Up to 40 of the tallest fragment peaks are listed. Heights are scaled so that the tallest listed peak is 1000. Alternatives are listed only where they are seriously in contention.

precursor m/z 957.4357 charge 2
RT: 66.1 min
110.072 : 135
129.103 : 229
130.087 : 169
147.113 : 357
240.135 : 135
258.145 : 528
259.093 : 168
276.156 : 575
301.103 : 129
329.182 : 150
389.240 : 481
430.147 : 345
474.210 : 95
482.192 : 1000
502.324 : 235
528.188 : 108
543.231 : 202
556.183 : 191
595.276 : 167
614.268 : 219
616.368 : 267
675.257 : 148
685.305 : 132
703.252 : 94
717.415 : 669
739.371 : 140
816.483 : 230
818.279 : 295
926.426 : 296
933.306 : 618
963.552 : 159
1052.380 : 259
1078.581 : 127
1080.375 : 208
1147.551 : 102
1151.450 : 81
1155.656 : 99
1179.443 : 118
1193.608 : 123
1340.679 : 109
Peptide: EVGC[Trioxidation]HFDDFVTNLIEK
Certainty: 0.70
Ion assignments: 110.07: Imm-H, 129.10: y1-18, 130.09: y1-17, 147.11: y1, 258.15: a3, 276.16: y2, 329.18: int. TNL, 389.24: y3, 502.32: y4, 556.18: b5-18, 616.37: y5, 703.25: b6-18, 717.42: y6, 739.37: y12^2+, 816.48: y7, 818.28: b7-18, 933.31: b8-18, 963.55: y8, 1078.58: y9, 1080.38: b9-18, 1179.44: b10-18, 1193.61: y10, 1340.68: y11

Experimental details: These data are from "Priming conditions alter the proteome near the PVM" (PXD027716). Species sampled: Mus musculus. Sample details: strain: T. gondii ME49 expressing GFP and luciferase; material: bone marrow-derived dendritic cells; treatment: Toxoplasma gondii infection; time: 2 h post-infection. The digesting enzyme was trypsin. Instrument and fragmentation method: Q Exactive HF, HCD.